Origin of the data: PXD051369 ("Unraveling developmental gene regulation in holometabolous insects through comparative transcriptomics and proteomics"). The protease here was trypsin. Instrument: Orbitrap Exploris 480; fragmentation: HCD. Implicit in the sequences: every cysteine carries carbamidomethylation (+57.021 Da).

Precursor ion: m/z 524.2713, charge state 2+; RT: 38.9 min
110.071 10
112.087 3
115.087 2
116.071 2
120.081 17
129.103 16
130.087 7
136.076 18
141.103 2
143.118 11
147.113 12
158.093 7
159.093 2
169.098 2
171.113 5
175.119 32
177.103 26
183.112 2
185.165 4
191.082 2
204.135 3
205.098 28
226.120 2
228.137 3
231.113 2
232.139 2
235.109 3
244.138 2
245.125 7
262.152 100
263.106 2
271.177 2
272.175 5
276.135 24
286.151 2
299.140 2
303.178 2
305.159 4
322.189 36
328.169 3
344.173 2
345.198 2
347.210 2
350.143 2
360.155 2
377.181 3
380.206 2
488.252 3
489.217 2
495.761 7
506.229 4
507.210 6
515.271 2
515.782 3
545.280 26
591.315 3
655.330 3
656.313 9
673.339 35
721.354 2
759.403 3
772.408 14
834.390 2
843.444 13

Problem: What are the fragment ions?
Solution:
y1: 175.119
y2: 303.178
y5: 545.280
y6: 673.339
y7: 772.408
y8: 843.444
y9++: 495.761
b2: 205.098
b3: 276.135
y1-NH3: 158.093
y2-NH3: 286.151
b7-H2O: 656.313
a2: 177.103
p-H2O++: 515.271
AV-CO internal: 143.118
AV internal: 171.113
VQ internal: 228.137
imm R-NH3: 112.087
imm F: 120.081

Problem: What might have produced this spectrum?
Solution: GFAVQGNAQR
Probability correct: 0.98
Other possibilities: none

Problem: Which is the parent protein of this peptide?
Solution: Apolipophorins (A0A8R2AHC4), residues 1087 to 1096; number of other genes with the same peptide: 2.

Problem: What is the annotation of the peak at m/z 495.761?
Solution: Ion y9++ is the peak at m/z 495.761: the last 9 residues (FAVQGNAQR), charge 2+.

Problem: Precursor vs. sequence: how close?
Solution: The m/z calculates to 524.2701, so the error is +2.2 ppm.